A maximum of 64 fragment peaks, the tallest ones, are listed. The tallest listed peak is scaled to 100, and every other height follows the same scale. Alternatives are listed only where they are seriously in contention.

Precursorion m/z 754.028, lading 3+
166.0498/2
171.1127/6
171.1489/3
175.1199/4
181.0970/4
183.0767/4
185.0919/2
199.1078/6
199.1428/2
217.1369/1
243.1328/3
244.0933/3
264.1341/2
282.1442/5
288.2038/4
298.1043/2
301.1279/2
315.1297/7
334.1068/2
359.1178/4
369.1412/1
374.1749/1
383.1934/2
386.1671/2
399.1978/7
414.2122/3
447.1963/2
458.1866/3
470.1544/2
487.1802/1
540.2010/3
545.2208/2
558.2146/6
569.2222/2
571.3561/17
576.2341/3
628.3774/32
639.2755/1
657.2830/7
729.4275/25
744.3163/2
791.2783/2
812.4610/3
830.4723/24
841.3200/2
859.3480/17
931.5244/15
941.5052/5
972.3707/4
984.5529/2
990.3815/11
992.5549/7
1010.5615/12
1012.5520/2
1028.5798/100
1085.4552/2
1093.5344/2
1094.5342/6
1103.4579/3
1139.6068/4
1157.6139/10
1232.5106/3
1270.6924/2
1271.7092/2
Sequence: AQDAGDVSDMLEPTTTGPSVLR
Certainty: 99%
Monoisotopic mass: 2259.0689 Da; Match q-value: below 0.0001; Species: Sordaria macrospora
Fragment assignments: int(PT-CO) 171.1127; y1+ 175.1199; int(PT-H2O) 181.0970; b2-NH3+ 183.0767; int(PS) 185.0919; int(PT) 199.1078; int(LE) 243.1328; int(QD) 244.0933; y2+ 288.2038; b3-NH3+ 298.1043; b3+ 315.1297; int(SDM) 334.1068; int(DAGD) 359.1178; b4-NH3+ 369.1412; int(MLE) 374.1749; b4+ 386.1671; b6-H2O+ 540.2010; b6+ 558.2146; y5+ 571.3561; y6+ 628.3774; b7-H2O+ 639.2755; b7+ 657.2830; y7+ 729.4275; b8+ 744.3163; y8-H2O+ 812.4610; y8+ 830.4723; b9+ 859.3480; y9+ 931.5244; b10-H2O+ 972.3707; b10+ 990.3815; y10-H2O+ 1010.5615; y10+ 1028.5798; b11-H2O+ 1085.4552; b11+ 1103.4579; y11-H2O+ 1139.6068; y11+ 1157.6139; b12+ 1232.5106; y12+ 1270.6924

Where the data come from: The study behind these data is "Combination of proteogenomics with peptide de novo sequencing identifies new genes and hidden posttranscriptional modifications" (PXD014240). This one is from Sordaria macrospora. Recorded for this sample: strain: R19027 (wild type); genotype: wild type; genome: PRJNA391581; material: mycelium; time: 7 days; medium: BMM liquid medium; method: trypsin digestion, pH 8. Protease for the digest: trypsin.